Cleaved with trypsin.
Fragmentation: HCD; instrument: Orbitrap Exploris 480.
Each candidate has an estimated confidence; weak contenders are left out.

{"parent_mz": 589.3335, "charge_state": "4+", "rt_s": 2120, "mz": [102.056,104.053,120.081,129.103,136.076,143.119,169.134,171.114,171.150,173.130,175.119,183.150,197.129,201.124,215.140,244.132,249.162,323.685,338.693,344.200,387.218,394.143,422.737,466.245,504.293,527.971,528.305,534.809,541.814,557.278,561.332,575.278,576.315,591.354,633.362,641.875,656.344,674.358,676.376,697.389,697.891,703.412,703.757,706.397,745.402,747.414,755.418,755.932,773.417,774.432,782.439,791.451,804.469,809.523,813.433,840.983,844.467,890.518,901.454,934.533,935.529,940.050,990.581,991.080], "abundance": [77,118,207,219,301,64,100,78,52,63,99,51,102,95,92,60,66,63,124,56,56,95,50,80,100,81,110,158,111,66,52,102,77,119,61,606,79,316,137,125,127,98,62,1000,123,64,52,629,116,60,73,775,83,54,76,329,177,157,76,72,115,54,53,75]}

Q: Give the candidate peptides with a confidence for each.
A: MDKTVVVAVETLVRHPLYQR
Probability: 0.99

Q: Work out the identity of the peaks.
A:
ion	m/z
imm(E)	102.06
imm(M)	104.05
imm(Y)	136.08
internal VA-CO	143.12
internal VA	171.11
internal TV-CO	173.13
y_1	175.12
internal TL-H2O	197.13
internal TV	201.12
internal TL	215.14
internal DK	244.13
y_5^2	338.69
b_7^2	387.22
b_8^2	422.74
y_3	466.25
y_12^3	504.29
y_13^3	527.97
y_13^3 M+1	528.31
y_8^2	534.81
b_5-H2O	557.28
b_5	575.28
y_9^2	591.35
y_10-NH3^2	633.36
y_10^2	641.88
b_6-H2O	656.34
b_6	674.36
y_5	676.38
y_11-H2O^2	697.39
y_11-NH3^2	697.89
y_18^3	703.41
y_11^2	706.40
y_12-NH3^2	747.41
b_7-H2O	755.42
y_12^2	755.93
b_7	773.42
y_13-H2O^2	782.44
y_13^2	791.45
y_6	813.43
y_14^2	840.98
b_8	844.47
y_15^2	890.52
y_16^2	940.05
y_17^2	990.58
y_17^2 M+1	991.08